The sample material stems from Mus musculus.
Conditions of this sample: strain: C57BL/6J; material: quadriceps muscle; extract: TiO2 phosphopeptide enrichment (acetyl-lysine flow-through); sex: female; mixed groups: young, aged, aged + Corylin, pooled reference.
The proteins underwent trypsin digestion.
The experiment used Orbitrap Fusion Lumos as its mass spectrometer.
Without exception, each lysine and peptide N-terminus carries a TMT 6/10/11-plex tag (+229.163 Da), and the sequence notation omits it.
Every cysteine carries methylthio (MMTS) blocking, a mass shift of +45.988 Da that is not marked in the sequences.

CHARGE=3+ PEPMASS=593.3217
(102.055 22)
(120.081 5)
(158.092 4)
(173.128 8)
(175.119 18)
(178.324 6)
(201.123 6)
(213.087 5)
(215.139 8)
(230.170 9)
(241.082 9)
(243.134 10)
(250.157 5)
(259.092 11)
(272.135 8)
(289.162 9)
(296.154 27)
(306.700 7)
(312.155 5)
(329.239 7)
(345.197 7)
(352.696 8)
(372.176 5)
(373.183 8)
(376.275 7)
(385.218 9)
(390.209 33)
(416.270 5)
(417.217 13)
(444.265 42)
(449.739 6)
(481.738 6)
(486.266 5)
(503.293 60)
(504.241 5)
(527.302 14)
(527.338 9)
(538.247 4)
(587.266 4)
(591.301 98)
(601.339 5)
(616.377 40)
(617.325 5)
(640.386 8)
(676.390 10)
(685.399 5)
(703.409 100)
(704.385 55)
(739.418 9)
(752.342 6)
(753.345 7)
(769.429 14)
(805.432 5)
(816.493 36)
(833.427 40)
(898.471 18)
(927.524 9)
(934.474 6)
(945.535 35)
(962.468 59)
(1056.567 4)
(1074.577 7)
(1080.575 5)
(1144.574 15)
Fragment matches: 175.119 (y1 +R), 289.162 (y2 +N), 390.209 (y3 +T), 503.293 (y4 +L), 616.377 (y5 +L), 703.409 (y6 +S), 816.493 (y7 +L), 945.535 (y8 +E), 1074.577 (y9 +E), 345.197 (b1 +D), 444.265 (b2 +V), 591.301 (b3 +M(+15.99)), 704.385 (b4 +L), 833.427 (b5 +E), 962.468 (b6 +E), 158.092 (y1-NH3), 272.135 (y2-NH3), 373.183 (y3-NH3), 486.266 (y4-NH3), 685.399 (y6-H2O), 927.524 (y8-H2O), 1056.567 (y9-H2O), 527.302 (b3-CH4SO), 640.386 (b4-CH4SO), 769.429 (b5-CH4SO), 898.471 (b6-CH4SO), 1144.574 (b8-H2O), 416.270 (a2), 676.390 (a4), 805.432 (a5), 934.474 (a6), 173.128 (internal LS-CO), 201.123 (internal LS), 215.139 (internal LT), 241.082 (internal EE-H2O), 243.134 (internal LE), 259.092 (internal EE), 372.176 (internal LEE), 102.055 (imm. E), 230.170 (whole tag)
Peptide: DVM(+15.99)LEELSLLTNR
P(correct): 99%
Modified residues: oxidation on M3
Theoretical neutral mass: 1776.9494 Da
Precursor mass error: -3.5 ppm
Explained intensity: 83%
Cleavages seen: 12 of 12
Source protein: Myozenin-1 (Myoz1, Q9JK37)
Residues: 43-55
Order not shown by the fragments: none